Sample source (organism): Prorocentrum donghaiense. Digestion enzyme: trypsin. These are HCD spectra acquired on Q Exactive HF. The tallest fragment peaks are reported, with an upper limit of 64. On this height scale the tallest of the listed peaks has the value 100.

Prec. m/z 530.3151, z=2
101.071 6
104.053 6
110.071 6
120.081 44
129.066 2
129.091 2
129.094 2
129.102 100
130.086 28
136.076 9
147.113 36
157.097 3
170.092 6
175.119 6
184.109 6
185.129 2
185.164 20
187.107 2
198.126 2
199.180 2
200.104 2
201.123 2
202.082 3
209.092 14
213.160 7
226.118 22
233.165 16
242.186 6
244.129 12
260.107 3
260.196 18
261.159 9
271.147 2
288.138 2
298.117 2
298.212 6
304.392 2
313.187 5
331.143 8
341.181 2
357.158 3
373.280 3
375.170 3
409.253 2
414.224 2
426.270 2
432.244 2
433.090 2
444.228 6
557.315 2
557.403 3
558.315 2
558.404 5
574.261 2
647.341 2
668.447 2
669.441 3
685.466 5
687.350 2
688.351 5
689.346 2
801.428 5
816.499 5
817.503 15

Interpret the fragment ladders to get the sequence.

Neutral precursor mass: 1058.616 Da, from m/z 530.3151 at charge 2+.

Take water plus a proton (19.018) as the start and read the y series from the C-terminus:
y1 147.113: +128.095 = K
y2 260.196: +113.083 = L/I
y3 373.280: +113.084 = L/I
y5 557.403: +184.123 = a gap, perhaps A + L/I
y6 685.466: +128.063 = Q
y7 816.499: +131.033 = M
From the last y ion to the whole peptide (MH+): 243.12 = a gap, perhaps D + K, or R + S

b ladder as read from the N-terminus, with a proton (1.007) as the base:
b2 244.129: +243.122 = a gap, perhaps D + K, or R + S
b3 375.170: +131.041 = M
b5 574.261: +199.091 = a gap, perhaps A + Q
b6 687.350: +113.089 = L/I
MH+ less water exceeds the last b ion by 354.26, corresponding to a stretch that the mass alone does not identify

b 574.261 plus y 557.403 differs from the neutral mass plus two protons by 71.03 = A

That gives [243.122]MQALLLK; these steps do not settle the rest. Each L may be isoleucine.

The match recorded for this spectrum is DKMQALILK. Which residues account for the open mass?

DK accounts for the 243.122 gap (calc. 243.122).
Calculated mass 1058.616 Da; observed 1058.616 Da.

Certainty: almost certain
Ions assigned: y1 = 147.113 | y2 = 260.196 | y3 = 373.280 | y5 = 557.403 | y6 = 685.466 | y7 = 816.499 | b2 = 244.129 | b3 = 375.170 | b5 = 574.261 | b6 = 687.350 | y1-H2O = 129.102 | y1-NH3 = 130.086 | y2-H2O = 242.186 | b2-H2O = 226.118 | b3-H2O = 357.158 | internal-ALI = 298.212 | internal-QAL = 313.187 | internal-MQA = 331.143 | internal-QALI = 426.270 | internal-MQAL = 444.228 | imm. Q = 101.071 | imm. M = 104.053